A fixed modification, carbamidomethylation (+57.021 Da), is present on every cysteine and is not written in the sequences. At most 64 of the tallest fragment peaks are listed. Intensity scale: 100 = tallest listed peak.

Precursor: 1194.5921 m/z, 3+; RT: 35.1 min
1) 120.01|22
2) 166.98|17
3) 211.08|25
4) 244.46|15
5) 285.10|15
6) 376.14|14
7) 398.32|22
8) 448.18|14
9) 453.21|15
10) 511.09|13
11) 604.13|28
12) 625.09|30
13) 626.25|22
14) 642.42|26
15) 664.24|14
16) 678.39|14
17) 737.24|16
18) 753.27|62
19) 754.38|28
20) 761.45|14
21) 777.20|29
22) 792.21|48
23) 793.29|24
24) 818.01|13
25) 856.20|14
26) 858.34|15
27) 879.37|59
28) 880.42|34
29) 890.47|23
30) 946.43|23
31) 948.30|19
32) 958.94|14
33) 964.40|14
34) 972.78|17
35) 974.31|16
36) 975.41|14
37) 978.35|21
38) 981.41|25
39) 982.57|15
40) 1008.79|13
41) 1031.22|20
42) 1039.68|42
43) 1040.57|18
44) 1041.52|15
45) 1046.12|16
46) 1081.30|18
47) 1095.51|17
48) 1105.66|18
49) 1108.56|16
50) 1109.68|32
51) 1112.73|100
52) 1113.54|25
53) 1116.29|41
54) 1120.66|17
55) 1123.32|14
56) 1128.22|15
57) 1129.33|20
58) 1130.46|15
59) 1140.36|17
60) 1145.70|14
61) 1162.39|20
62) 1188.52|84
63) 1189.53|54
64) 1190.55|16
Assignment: FHLNIQPGGYNDMFSGLSVTGASPIVSPFATSNR, fairly confident
Molecular formula: C160H241N43O49S | Intensity explained: 39% | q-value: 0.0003 | Measured neutral mass: 3580.754 Da
Assignments: y11+ 1188.52; b6+ 753.27; y8+ 879.37; y11+ iso1 1189.53; y7+ 792.21; b19++ 1039.68; y8+ iso1 880.42; b5+ 625.09; b6+ iso1 754.38; y7+ iso1 793.29; b17++ or b9-H2O+ 946.43; immonium F 120.01; y9+ 978.35; y20++ 974.31; b2+ 285.10; y3+ 376.14; b9+ 964.40; b14++ 818.01

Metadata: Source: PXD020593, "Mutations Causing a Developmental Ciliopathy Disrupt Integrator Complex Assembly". Species listed for the study: Drosophila melanogaster and Homo sapiens. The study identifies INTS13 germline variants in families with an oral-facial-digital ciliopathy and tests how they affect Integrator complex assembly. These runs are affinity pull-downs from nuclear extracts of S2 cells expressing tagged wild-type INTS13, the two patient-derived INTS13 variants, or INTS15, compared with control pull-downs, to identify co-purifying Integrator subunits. Enzyme used for proteolysis: trypsin. Acquired on Orbitrap Fusion. Fragments were measured at unit resolution, so match them within 0.5 m/z.